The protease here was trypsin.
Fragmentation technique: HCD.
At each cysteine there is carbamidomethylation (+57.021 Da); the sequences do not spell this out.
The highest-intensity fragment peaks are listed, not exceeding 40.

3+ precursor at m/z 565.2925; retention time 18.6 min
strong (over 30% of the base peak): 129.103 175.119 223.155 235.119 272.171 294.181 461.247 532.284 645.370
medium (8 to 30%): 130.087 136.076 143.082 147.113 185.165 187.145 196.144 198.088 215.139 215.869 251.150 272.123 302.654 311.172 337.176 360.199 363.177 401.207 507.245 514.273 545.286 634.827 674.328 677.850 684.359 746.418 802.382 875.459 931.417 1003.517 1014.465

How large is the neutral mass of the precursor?
M = (m/z − 1.00728) × 3 = 1692.856 Da.

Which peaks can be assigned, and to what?
532.284 y5, 175.119 y1, 461.247 y4, 645.370 y6, 235.119 internal-PH, 746.418 y7, 360.199 y3, 802.382 b7-NH3, 187.145 internal-TI-CO, 875.459 y8, 1003.517 y9, 674.328 b6-NH3, 545.286 b5-H2O, 311.172 b3-H2O, 198.088 b2-H2O, 401.207 b7-H2O^2, 337.176 b6-H2O^2, 514.273 y5-H2O, 363.177 internal-PHQ, 634.827 y11^2, 215.139 internal-TI

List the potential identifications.
QSLPHQQETIATANR
Assignment confidence: 0.99